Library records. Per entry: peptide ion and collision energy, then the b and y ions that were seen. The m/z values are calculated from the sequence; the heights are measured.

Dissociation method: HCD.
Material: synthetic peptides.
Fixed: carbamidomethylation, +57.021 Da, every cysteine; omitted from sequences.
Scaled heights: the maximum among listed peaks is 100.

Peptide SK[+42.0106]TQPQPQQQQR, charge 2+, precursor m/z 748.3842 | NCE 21
175.119 (6.0) <y1>
258.145 (36.0) <b2>
303.178 (7.0) <y2>
359.193 (18.0) <b3>
431.236 (8.0) <y3>
469.241 (21.0) <b8²⁺>
487.251 (42.0) <b4>
505.262 (12.0) <y8²⁺>
559.295 (6.0) <y4>
569.292 (9.0) <y9²⁺>
584.304 (2.0) <b5>
619.815 (18.0) <y10²⁺>
704.868 (2.0) <y11²⁺>
712.362 (30.0) <b6>
784.406 (56.0) <y6>
912.465 (3.0) <y7>
937.474 (4.0) <b8>
1009.517 (100.0) <y8>
1065.532 (5.0) <b9>
1137.576 (9.0) <y9>
1193.591 (3.0) <b10>
1238.624 (13.0) <y10>
1321.650 (4.0) <b11>

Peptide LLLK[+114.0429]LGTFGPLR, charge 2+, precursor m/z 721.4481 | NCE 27
175.119 (7.0) <y1>
227.175 (30.0) <b2>
340.259 (8.0) <b3>
385.256 (8.0) <y3>
442.277 (25.0) <y4>
551.822 (28.0) <y9²⁺>
582.397 (36.0) <b4>
589.346 (14.0) <y5>
608.364 (93.0) <y10²⁺>
664.906 (24.0) <y11²⁺>
690.393 (16.0) <y6>
695.481 (38.0) <b5>
747.415 (100.0) <y7>
752.503 (6.0) <b6>
853.551 (5.0) <b7>
860.499 (97.0) <y8>
1000.619 (11.0) <b8>
1057.641 (4.0) <b9>
1102.637 (40.0) <y9>
1215.721 (22.0) <y10>
1267.777 (3.0) <b11>

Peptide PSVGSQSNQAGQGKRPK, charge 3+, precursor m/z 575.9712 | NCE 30
185.092 (24.0) <b2>
244.166 (4.0) <y2>
284.160 (6.0) <b3>
341.182 (2.0) <b4>
400.267 (4.0) <y3>
542.305 (3.0) <y10²⁺>
585.821 (11.0) <y11²⁺>
649.850 (7.0) <y12²⁺>
693.366 (14.0) <y13²⁺>
721.877 (87.0) <y14²⁺>
771.411 (72.0) <y15²⁺>
814.927 (100.0) <y16²⁺>
1170.634 (4.0) <y11>

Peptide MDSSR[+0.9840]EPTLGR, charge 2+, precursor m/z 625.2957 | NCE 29
175.119 (3.0) <y1>
232.140 (11.0) <y2>
247.075 (26.0) <b2>
272.166 (2.0) <y5²⁺>
334.107 (11.0) <b3>
345.224 (5.0) <y3>
415.230 (2.0) <y7²⁺>
421.139 (3.0) <b4>
458.746 (2.0) <y8²⁺>
502.262 (3.0) <y9²⁺>
543.325 (100.0) <y5>
578.224 (3.0) <b5>
672.367 (61.0) <y6>
707.266 (2.0) <b6>
829.453 (11.0) <y7>
916.485 (9.0) <y8>
1003.517 (13.0) <y9>
1118.544 (6.0) <y10>

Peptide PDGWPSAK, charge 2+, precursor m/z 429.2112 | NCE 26
147.113 (12.0) <y1>
213.087 (27.0) <b2>
218.150 (7.0) <y2>
270.108 (10.0) <b3>
305.182 (4.0) <y3>
402.235 (62.0) <y4>
456.188 (10.0) <b4>
588.314 (5.0) <y5>
640.273 (2.0) <b6>
645.336 (60.0) <y6>
711.310 (4.0) <b7>
760.362 (100.0) <y7>

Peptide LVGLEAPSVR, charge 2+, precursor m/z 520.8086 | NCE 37
175.119 (13.0) <y1>
213.160 (27.0) <b2>
270.181 (26.0) <b3>
274.187 (2.0) <y2>
361.219 (2.0) <y3>
458.272 (28.0) <y4>
529.309 (51.0) <y5>
658.352 (39.0) <y6>
771.436 (7.0) <y7>
828.457 (100.0) <y8>
927.526 (7.0) <y9>

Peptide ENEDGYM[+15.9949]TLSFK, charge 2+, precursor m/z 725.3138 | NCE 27
147.113 (26.0) <y1>
244.093 (34.0) <b2>
294.181 (37.0) <y2>
373.135 (9.0) <b3>
381.213 (100.0) <y3>
453.225 (4.0) <y7²⁺>
481.736 (1.0) <y8²⁺>
494.297 (27.0) <y4>
539.250 (7.0) <y9²⁺>
595.345 (53.0) <y5>
603.771 (5.0) <y10²⁺>
660.792 (4.0) <y11²⁺>
742.380 (53.0) <y6>
905.444 (30.0) <y7>
962.465 (57.0) <y8>
1077.492 (79.0) <y9>
1206.535 (34.0) <y10>

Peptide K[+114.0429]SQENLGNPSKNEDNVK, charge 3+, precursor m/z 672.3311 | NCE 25
147.113 (20.0) <y1>
246.181 (4.0) <y2>
330.177 (22.0) <b2>
360.224 (14.0) <y3>
423.719 (5.0) <y7²⁺>
458.236 (10.0) <b3>
475.251 (7.0) <y4>
493.239 (9.0) <b8²⁺>
515.762 (71.0) <y9²⁺>
572.783 (8.0) <y10²⁺>
587.278 (8.0) <b4>
601.294 (24.0) <y11²⁺>
604.294 (4.0) <y5>
657.836 (11.0) <y12²⁺>
701.321 (14.0) <b5>
706.350 (4.0) <b12²⁺>
714.857 (29.0) <y13²⁺>
718.337 (21.0) <y6>
770.871 (11.0) <b13²⁺>
779.379 (36.0) <y14²⁺>
814.405 (12.0) <b6>
828.385 (20.0) <b14²⁺>
843.408 (100.0) <y15²⁺>
846.432 (10.0) <y7>
871.427 (12.0) <b7>
885.406 (19.0) <b15²⁺>
886.924 (80.0) <y16²⁺>
933.464 (7.0) <y8>
934.940 (22.0) <b16²⁺>
985.470 (27.0) <b8>
1030.516 (28.0) <y9>
1201.581 (4.0) <y11>